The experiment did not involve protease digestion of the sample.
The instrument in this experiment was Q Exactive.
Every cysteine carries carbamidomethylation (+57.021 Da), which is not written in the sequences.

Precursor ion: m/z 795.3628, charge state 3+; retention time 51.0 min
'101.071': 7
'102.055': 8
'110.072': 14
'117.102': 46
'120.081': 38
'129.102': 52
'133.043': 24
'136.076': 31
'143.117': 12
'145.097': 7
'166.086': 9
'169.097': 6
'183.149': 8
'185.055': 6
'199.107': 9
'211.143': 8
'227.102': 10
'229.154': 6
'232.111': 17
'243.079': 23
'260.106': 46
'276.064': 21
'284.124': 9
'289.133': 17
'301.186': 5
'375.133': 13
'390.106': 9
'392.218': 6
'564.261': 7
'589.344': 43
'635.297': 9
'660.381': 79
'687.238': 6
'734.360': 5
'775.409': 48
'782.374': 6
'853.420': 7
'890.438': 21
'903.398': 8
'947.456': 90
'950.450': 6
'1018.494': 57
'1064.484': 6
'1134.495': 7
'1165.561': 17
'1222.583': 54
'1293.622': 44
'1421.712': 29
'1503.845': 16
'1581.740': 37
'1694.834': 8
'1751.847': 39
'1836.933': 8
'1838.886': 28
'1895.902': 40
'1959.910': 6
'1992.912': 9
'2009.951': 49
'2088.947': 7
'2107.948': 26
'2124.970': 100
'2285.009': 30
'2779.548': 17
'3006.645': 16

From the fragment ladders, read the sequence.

Converting the precursor at m/z 795.3628 (3+) to neutral mass gives 2383.067 Da.

Starting from water plus a proton (19.018), the y series reads from the C-terminus:
y1 166.086: +147.068 = F
y? 589.344: +423.258 = a stretch that the mass alone does not identify
y? 660.381: +71.037 = A
y? 775.409: +115.028 = D
y? 890.438: +115.029 = D
y? 947.456: +57.018 = G
y? 1018.494: +71.038 = A
y? 1165.561: +147.067 = F
y? 1222.583: +57.022 = G
y? 1293.622: +71.039 = A
y? 1421.712: +128.090 = K
y? 1581.740: +160.028 = C(+57.02)
y? 1694.834: +113.094 = L/I
y? 1751.847: +57.013 = G
y? 1838.886: +87.039 = S
y? 1895.902: +57.016 = G
y? 2009.951: +114.049 = N
y? 2124.970: +115.019 = D
y? 2285.009: +160.039 = C(+57.02)
From the end of the y ladder to the whole peptide (MH+): 99.06 = V

b series, read from the N-terminus, starting from a proton (1.007):
b2 260.106: +259.099 = a gap (could be C(+57.02) + V, or M + Q, in either order)
b3 375.133: +115.027 = D

These singly charged ions give only part of the sequence: VCDNGSGLCKAGFAGDDA[gap 423.258]F. L stands for leucine or isoleucine, which have the same mass.

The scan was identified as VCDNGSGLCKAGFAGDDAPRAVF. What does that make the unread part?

Gap 423.258 -> PRAV (423.259)
Calculated mass 2383.069 Da; observed 2383.067 Da.

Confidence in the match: firm, 99%
Assigned peaks:
y1: 166.086
y5: 589.344
y6: 660.381
y7: 775.409
y8: 890.438
y9: 947.456
y10: 1018.494
y11: 1165.561
y12: 1222.583
y13: 1293.622
y14: 1421.712
y15: 1581.740
y16: 1694.834
y17: 1751.847
y18: 1838.886
y19: 1895.902
y20: 2009.951
y21: 2124.970
y22: 2285.009
b2: 260.106
b3: 375.133
y15-H2O^2: 782.374
y20-NH3: 1992.912
y21-NH3: 2107.948
y22-NH3^2: 1134.495
a2: 232.111
int(AP): 169.097
int(CD): 276.064
int(DAP): 284.124
int(CK): 289.133
int(CDN): 390.106
Imm-F: 120.081
Imm-C(cam): 133.043